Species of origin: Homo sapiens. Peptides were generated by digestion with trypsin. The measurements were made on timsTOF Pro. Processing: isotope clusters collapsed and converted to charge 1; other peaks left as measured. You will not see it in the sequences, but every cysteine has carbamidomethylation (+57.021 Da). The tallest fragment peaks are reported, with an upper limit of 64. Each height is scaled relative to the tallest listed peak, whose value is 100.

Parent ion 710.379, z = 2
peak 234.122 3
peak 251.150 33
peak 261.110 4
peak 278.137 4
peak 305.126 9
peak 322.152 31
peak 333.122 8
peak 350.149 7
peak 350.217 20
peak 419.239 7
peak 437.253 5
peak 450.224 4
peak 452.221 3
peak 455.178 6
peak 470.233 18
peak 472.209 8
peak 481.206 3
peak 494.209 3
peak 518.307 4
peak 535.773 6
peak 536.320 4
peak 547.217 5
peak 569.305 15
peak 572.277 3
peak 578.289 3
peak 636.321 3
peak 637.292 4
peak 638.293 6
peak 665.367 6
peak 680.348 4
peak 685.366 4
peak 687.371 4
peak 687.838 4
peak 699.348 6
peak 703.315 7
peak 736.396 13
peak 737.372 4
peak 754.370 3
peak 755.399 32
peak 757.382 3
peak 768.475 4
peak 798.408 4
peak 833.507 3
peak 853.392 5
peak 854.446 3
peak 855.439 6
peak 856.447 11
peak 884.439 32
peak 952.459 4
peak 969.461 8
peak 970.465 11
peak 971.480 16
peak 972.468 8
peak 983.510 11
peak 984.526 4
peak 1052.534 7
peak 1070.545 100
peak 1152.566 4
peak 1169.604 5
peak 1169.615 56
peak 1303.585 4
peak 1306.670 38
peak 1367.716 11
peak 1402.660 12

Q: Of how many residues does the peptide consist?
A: Residues: 12.

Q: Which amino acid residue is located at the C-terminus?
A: R, arginine.

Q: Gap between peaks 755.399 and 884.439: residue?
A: A gap of 129.040 fits glutamate (E), residue mass 129.043.

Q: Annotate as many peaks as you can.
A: 251.150 = b2, 350.217 = b3, 419.239 = b4-H2O, 437.253 = b4, 455.178 = y3-NH3, 472.209 = y3, 518.307 = b5-H2O, 535.773 = y9^2+, 536.320 = b5, 665.367 = b6, 736.396 = b7, 755.399 = y6, 884.439 = y7, 983.510 = y8, 1052.534 = y9-H2O, 1070.545 = y9, 1152.566 = y10-NH3, 1169.615 = y10, 1306.670 = y11

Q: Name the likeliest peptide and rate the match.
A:
#1 LHVSVEALVCHR (secure, 99%)